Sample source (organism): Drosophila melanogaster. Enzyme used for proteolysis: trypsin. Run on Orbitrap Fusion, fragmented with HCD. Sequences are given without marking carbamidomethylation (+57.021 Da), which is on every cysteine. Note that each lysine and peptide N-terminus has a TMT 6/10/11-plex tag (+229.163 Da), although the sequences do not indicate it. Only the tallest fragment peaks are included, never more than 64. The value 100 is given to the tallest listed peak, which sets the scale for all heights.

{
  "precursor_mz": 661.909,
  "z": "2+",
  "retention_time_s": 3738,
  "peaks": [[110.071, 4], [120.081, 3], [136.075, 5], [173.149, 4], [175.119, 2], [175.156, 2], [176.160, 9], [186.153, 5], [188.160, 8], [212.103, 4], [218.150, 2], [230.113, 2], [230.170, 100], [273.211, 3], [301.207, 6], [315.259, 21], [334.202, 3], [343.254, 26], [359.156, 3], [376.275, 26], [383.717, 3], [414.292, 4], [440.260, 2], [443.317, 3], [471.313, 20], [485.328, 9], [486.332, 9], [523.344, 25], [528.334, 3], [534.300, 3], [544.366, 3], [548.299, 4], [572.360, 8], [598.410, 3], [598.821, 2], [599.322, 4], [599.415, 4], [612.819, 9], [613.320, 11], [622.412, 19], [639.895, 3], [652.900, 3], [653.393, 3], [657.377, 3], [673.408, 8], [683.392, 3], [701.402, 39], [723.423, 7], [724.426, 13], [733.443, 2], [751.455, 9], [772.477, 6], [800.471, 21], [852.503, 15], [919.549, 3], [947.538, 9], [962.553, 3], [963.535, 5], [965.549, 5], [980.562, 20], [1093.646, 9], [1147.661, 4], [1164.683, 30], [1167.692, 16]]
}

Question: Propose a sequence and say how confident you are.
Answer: LQTQ[Deamidated]VFK
Confidence: 99%

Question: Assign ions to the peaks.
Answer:
230.170 cleaved tag
701.402 b4
343.254 b1
376.275 y1
523.344 y2
800.471 b5
315.259 a1
471.313 b2
980.562 y6
622.412 y3
852.503 y5
751.455 y4
947.538 b6
673.408 a4
572.360 b3
772.477 a5
963.535 y6-NH3
212.103 int QT-H2O
443.317 a2
544.366 a3
652.900 precursor-H2O^2
683.392 b4-H2O
120.081 immonium F
919.549 a6
653.393 precursor-NH3^2
359.156 int QTQ[Deamidated]
962.553 y6-H2O
733.443 y4-H2O
230.113 int QT